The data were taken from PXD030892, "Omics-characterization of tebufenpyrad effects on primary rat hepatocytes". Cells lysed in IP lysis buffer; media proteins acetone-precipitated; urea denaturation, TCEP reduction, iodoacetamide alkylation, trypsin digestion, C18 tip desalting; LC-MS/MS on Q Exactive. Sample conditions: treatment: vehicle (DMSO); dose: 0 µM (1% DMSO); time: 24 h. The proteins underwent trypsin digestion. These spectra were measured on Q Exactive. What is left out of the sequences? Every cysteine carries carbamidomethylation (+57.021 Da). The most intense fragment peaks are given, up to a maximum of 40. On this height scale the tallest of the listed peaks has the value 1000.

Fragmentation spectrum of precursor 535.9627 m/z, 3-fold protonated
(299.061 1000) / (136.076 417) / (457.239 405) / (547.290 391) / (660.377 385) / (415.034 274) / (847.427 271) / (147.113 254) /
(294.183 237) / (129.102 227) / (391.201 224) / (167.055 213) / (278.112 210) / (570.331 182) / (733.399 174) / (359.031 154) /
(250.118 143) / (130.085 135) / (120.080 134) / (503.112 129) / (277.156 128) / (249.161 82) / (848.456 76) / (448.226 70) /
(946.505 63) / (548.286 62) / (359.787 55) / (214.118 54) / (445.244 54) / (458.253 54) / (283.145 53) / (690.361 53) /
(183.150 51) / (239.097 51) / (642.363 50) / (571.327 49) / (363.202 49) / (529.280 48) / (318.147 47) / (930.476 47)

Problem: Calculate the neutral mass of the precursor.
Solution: The value is 1604.866 Da, the product of (m/z − 1.00728) and 3.

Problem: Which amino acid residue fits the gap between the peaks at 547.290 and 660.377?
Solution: gap=113.087; residue=leucine or isoleucine (L/I); residue mass=113.084

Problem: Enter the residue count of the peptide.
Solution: 13 residues.

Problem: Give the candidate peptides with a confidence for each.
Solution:
* KTSMVLVNYIYFK | very high

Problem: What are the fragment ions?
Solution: 136.076 immonium Y; 457.239 y3; 547.290 b5; 660.377 b6; 847.427 y6; 147.113 y1; 294.183 y2; 129.102 y1-H2O; 391.201 int NYI; 278.112 int NY; 570.331 y4; 733.399 y5; 250.118 int NY-CO; 130.085 y1-NH3; 120.080 immonium F; 277.156 y2-NH3; 448.226 b4; 946.505 y7; 214.118 int VN; 642.363 b6-H2O; 571.327 y9-NH3^2; 529.280 b5-H2O; 318.147 int SMV

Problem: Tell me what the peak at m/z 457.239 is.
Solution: The ion at m/z 457.239 is y3, corresponding to the last 3 residues (YFK), charge 1+.